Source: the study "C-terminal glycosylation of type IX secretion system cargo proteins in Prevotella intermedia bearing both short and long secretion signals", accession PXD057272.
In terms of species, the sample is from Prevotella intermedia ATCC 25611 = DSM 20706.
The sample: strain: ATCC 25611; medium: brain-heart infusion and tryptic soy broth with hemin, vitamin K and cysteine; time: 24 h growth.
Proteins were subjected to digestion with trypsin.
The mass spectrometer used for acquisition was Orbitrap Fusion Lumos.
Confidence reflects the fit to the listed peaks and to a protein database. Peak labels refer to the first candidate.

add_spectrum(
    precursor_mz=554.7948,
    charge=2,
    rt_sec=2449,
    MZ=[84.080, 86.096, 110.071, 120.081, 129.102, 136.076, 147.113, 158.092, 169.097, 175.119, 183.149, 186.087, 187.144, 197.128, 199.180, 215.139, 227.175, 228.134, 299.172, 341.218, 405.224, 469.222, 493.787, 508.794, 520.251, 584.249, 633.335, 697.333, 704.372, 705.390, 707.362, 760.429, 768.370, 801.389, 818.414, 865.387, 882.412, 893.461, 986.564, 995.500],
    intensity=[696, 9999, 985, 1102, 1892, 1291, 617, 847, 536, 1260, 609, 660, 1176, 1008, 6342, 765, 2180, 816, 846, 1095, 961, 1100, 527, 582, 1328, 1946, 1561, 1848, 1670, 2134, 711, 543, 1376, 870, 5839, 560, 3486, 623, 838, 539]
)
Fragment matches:
| m/z | ion |
|---|---|
| 175.12 | y1 +R |
| 469.22 | y3 +FM[Oxidation] |
| 584.25 | y4 +D |
| 697.33 | y5 +L |
| 768.37 | y6 +A |
| 882.41 | y7 +N |
| 995.50 | y8 +L |
| 227.18 | b2 +LL |
| 341.22 | b3 +N |
| 158.09 | y1-17 |
| 405.22 | y3-64 |
| 520.25 | y4-64 |
| 633.34 | y5-64 |
| 704.37 | y6-64 |
| 818.41 | y7-64 |
| 865.39 | y7-17 |
| 199.18 | a2 |
| 186.09 | internal NA |
| 228.13 | internal LN |
| 299.17 | internal LNA |
| 86.10 | imm(L/I) |
| 120.08 | imm(F) |
Putative peptide: LLNALDFM[Oxidation]R [99%]
Chemical formula: C49H81N13O14S
Precursor error: +0.3 ppm
Backbone bonds with an ion: 7 of 8
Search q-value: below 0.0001
Order taken from the database: F7-M8